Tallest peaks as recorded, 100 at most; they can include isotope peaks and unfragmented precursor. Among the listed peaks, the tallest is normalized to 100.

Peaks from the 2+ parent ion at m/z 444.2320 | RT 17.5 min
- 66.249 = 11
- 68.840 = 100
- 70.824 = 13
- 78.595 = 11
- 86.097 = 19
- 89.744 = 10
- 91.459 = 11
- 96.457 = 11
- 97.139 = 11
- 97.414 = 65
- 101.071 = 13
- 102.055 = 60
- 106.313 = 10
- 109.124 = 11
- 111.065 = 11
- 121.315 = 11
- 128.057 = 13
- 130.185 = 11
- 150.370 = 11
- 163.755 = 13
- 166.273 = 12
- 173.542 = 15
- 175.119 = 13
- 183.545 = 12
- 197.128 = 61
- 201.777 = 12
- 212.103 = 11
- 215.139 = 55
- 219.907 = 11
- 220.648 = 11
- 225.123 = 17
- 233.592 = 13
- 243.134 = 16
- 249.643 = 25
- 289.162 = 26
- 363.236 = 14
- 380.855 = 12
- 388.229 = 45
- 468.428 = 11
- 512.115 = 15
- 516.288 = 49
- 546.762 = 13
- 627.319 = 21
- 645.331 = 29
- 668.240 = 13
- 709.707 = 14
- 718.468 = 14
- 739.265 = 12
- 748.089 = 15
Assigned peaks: 175.119 -> y1, 289.162 -> y2, 388.229 -> y3, 516.288 -> y4, 645.331 -> y5, 243.134 -> b2, 627.319 -> y5-H2O, 225.123 -> b2-H2O, 102.055 -> a1, 215.139 -> a2, 86.097 -> imm. L/I, 101.071 -> imm. Q
Sequences that fit:
  ELEQVNR | almost certain, 98%
Intensity explained: 36%; Backbone bonds with an ion: 5 of 6; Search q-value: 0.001; From protein: Late embryongenesis abundant protein (MP2, Q39871); Species: Glycine max; Measured neutral mass: 886.449 Da

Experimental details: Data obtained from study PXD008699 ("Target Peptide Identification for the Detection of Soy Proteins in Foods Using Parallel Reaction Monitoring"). The sample derives from Glycine max. Digested with trypsin. For these measurements the instrument was Q Exactive and fragmentation was done by HCD.